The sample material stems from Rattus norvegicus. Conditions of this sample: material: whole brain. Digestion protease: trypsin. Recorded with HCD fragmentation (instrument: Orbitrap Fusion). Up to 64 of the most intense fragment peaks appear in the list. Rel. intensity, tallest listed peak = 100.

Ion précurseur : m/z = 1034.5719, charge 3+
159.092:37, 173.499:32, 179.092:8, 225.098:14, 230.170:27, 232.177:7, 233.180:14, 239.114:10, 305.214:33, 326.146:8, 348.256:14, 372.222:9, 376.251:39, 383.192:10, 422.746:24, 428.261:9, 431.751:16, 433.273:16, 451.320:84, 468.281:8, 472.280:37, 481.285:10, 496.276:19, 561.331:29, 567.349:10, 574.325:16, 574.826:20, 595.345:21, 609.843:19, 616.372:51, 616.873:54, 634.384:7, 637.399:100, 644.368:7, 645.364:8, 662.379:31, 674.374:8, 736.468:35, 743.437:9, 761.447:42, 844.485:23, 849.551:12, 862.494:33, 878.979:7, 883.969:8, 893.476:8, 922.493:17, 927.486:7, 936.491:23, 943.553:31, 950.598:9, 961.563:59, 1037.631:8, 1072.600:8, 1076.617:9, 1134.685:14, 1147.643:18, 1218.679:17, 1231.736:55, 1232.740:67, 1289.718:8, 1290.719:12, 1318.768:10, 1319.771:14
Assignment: [TMTpro]-AGQTVTVWAAGAGATHSPPSTLVWK[TMTpro]
Probability correct: 0.99
Calculated mass: 3100.6955 Da | Precursor error: -0.5 ppm | Share of listed intensity explained: 74% | Backbone bonds with an ion: 19 of 24 | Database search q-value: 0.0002 | From protein: Lamin B2 (Lmnb2, A0ABK0L756) | Residues: 490-514 | Taxon: Rattus norvegicus | Observed mass: 3100.694 Da
Peak assignments: y1 +K[TMTpro] (451.320); y2 +W (637.399); y3 +V (736.468); y4 +L (849.551); y5 +T (950.598); y6 +S (1037.631); y7 +P (1134.685); y8 +P (1231.736); y8²⁺ (616.372); y9 +S (1318.768); b1 +[TMTpro]-A (376.251); b2 +G (433.273); b3 +Q (561.331); b4 +T (662.379); b5 +V (761.447); b6 +T (862.494); b7 +V (961.563); b8 +W (1147.643); b9 +A (1218.679); b10 +A (1289.718); b4-H2O (644.368); b5-H2O (743.437); b6-H2O (844.485); b7-H2O (943.553); a1 (348.256); a4 (634.384); internal HS (225.098); internal TH (239.114); internal THS (326.146); internal PPST (383.192); internal PPSTL (496.276); internal PPSTLV (595.345); W immonium (159.092); intact tag (305.214); y8²⁺ M+1 (616.873); y8 M+1 (1232.740); b10 M+1 (1290.719); y9 M+1 (1319.771)